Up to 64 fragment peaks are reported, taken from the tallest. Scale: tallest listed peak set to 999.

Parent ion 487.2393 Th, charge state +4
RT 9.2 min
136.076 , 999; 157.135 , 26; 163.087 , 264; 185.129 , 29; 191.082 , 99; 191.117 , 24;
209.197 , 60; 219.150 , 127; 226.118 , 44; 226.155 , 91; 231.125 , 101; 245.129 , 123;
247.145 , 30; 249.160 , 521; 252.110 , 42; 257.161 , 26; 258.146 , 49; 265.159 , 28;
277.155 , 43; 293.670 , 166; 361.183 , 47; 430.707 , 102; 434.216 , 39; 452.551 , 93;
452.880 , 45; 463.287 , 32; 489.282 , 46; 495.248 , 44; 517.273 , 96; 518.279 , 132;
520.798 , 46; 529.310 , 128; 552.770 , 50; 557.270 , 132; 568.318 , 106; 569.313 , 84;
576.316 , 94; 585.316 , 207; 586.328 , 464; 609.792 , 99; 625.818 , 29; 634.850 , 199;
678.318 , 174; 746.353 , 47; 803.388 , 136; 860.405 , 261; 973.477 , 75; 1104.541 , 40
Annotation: y_2 361.18, y_3 489.28, y_4 586.33, y_4^2+ 293.67, y_5 746.35, y_6 803.39, y_7 860.41, y_7^2+ 430.71, y_8 973.48, y_9 1104.54, y_9^2+ 552.77, y_10^2+ 609.79, y_11^2+ 678.32, y_11^3+ 452.55, y_12^3+ 495.25, y_14^3+ 557.27, b_2 277.16, y_4-H2O 568.32, y_4-NH3 569.31, a_2 249.16, int. IA-CO 157.14, int. IA 185.13, int. PK 226.16, int. HN 252.11, imm(Y) 136.08
Sequence: YIADKHNMLGGC[Carbamidomethyl]PKE[Carbamidomethyl]R
Estimated confidence: medium
Close rivals: YIADKHNMLGGC[Carbamidomethyl]PK[Carbamidomethyl]ER (very low)
Observed mass: 1944.928 Da

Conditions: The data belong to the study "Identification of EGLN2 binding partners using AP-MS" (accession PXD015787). The sample analysed here came from Homo sapiens. Sample details: material: cell lysate GST pull-down; extract: GST affinity purification, tryptic peptides. The peptides result from digestion with trypsin. How were the spectra acquired? On Q Exactive, using HCD.